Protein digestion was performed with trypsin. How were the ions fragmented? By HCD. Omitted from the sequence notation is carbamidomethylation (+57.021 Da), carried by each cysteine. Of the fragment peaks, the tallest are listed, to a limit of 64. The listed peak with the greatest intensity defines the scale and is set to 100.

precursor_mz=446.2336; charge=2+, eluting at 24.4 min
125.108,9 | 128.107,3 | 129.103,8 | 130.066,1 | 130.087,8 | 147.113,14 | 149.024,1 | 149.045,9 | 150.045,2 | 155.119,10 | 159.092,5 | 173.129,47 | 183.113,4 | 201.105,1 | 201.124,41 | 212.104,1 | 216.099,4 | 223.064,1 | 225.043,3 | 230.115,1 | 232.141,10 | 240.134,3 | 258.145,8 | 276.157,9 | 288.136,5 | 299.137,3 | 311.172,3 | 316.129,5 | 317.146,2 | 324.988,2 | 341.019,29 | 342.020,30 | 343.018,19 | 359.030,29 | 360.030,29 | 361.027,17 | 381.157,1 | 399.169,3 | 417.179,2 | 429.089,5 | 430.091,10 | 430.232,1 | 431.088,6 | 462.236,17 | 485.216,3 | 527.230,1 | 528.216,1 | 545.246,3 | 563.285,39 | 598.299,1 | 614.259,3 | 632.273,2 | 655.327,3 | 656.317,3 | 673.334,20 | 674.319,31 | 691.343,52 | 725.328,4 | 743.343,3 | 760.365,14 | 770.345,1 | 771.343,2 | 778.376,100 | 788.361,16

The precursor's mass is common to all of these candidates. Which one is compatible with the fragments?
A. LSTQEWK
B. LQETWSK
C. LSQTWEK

Best fit: C
Per candidate, the matched b and y ions number 6 for A, 2 for B and 8 for C.

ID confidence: 99%
Assignments: y6+ 778.376, y5+ 691.343, a2+ 173.129, b2+ 201.124, y4+ 563.285, y5-NH3+ 674.319, y5-H2O+ 673.334, y3+ 462.236, y1+ 147.113, y6-H2O+ 760.365, y2+ 276.157, y1-H2O+ 129.103, y1-NH3+ 130.087, y2-H2O+ 258.145, internal TW 288.136, W immonium 159.092, internal WE 316.129, internal SQ 216.099, b2-H2O+ 183.113, b3-H2O+ 311.172, internal TWE-H2O 399.169, internal SQT-H2O 299.137, internal SQT 317.146, internal TWE 417.179, b4+ 430.232, internal QT-H2O 212.104, b5-H2O+ 598.299, internal QT 230.115